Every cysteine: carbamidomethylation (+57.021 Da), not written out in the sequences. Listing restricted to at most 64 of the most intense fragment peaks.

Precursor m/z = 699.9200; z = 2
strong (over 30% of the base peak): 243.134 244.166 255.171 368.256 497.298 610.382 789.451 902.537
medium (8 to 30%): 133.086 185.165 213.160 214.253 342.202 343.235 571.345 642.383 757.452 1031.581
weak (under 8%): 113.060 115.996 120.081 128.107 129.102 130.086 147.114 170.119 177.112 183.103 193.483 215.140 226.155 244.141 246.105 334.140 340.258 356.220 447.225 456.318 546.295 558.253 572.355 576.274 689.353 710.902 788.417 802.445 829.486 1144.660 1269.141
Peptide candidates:
* [Acetyl]-IVLELFADIVPK	very high
PTMs: acetylation on the N-terminus
Chemical formula: C68H111N13O18
Mass error: +6.0 ppm
Protein match: Peptidyl-prolyl cis-trans isomerase D (PPID, Q08752)
Protein positions: 32-43
Taxon: Homo sapiens
Precursor neutral mass: 1397.825 Da
Ion assignments: 244.17: y2, 255.17: b2, 497.30: b4, 368.26: b3, 789.45: y7, 610.38: b5, 902.54: y8, 243.13: int. LE, 1031.58: y9, 342.20: int. VLE, 642.38: y6, 343.24: y3, 213.16: int. VL, 571.35: y5, 757.45: b6, 185.17: int. VL-CO, 129.10: y1-H2O, 147.11: y1, 226.16: y2-H2O, 215.14: int. LE-CO, 1144.66: y10, 456.32: y4, 340.26: a3, 447.23: int. LFAD, 334.14: int. FAD, 356.22: int. LEL, 128.11: a1, 130.09: y1-NH3, 120.08: F immonium

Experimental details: Biological source: Homo sapiens. The protease used was trypsin. Precursor fragmentation: HCD.